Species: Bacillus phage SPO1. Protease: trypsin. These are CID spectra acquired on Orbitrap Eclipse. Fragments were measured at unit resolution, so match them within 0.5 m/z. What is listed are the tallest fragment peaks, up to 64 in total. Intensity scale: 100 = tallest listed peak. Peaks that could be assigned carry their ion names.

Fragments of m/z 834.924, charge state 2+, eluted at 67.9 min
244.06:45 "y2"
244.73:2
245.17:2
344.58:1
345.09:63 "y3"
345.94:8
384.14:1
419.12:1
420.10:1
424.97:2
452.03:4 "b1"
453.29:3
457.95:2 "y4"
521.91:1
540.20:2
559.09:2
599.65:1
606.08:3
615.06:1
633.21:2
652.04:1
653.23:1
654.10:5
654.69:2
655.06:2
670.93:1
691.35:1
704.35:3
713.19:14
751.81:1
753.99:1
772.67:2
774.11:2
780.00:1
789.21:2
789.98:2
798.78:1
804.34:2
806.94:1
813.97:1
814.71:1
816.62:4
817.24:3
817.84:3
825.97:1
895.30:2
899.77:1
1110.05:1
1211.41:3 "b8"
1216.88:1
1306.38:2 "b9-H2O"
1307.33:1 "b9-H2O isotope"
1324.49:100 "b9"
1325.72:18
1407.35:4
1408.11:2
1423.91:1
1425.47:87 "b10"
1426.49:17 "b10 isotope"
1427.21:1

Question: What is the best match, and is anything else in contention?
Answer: (tmtpro)-M(ox)SIQDTNTITPQ
Estimated probability: 99%
Not ruled out: -

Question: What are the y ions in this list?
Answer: y2, y3 and y4.

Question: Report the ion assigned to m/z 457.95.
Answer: m/z: 457.95 | Ion: y4 | Description: the last 4 residues (ITPQ), charge 1+

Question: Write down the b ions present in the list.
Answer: b1, b8, b9 and b10.

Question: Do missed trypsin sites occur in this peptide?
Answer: Count: 0.